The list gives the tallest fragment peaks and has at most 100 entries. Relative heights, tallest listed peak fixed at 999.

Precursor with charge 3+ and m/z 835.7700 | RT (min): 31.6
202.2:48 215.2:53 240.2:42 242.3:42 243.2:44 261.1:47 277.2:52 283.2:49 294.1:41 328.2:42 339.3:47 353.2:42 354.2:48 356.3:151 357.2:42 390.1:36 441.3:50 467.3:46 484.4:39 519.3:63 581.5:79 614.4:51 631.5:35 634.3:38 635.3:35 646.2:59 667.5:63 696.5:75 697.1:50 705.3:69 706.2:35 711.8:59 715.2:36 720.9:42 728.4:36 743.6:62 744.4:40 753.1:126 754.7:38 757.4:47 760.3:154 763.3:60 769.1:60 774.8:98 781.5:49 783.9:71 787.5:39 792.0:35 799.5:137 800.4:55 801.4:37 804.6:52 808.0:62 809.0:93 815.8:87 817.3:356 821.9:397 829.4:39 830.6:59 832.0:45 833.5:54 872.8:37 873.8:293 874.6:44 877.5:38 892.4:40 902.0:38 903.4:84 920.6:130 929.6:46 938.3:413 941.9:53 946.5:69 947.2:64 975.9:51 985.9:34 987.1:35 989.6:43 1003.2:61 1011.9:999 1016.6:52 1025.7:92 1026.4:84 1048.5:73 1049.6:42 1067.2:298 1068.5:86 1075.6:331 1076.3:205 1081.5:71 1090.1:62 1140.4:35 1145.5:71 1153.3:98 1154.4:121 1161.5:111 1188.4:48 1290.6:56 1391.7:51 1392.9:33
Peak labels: b3-NH3 339.3 | b3 356.3 | b3 isotope 357.2 | b4 484.4 | y4 519.3 | y10 2+ 581.5 | b5 631.5 | y5 634.3 | y12 2+ 696.5 | y6 705.3 | y6 isotope 706.2 | y13 2+ 753.1 | b6 760.3 | y19 3+ 774.8 | y14 2+ 817.3 | y7 833.5 | y15 2+ 873.8 | y8-NH3 903.4 | y8 920.6 | y16 2+ 938.3 | y17 2+ 1011.9 | y9 1048.5 | y9 isotope 1049.6 | y18 2+ 1075.6 | y10 1161.5 | y11 1290.6 | y12 1391.7
Call: LAK[Carbamyl]QFELQLTELQSKADEQSR
Probability: 90%
Runners-up: -
PTMs: carbamylation on K3
Precursor error: +0.4 ppm
Bonds covered: 16 of 20
Source protein: Myosin-4 (unc-54, P02566)
Position in protein: 1257-1277
Measured neutral mass: 2504.288 Da
Order not shown by the fragments: L1-A2, E18-R21

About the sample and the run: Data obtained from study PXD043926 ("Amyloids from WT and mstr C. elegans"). The biological material was derived from Caenorhabditis elegans. Conditions of this sample: strain: N2; genotype: wild type; material: whole worms; time: young adult; extract: amyloid enrichment (water-recovered, NaCl-precipitated insoluble fraction). The protein sample was treated with trypsin for digestion. Precursors were fragmented using HCD; instrument: Orbitrap Fusion Lumos. MS2 resolution: low (0.5 m/z tolerance).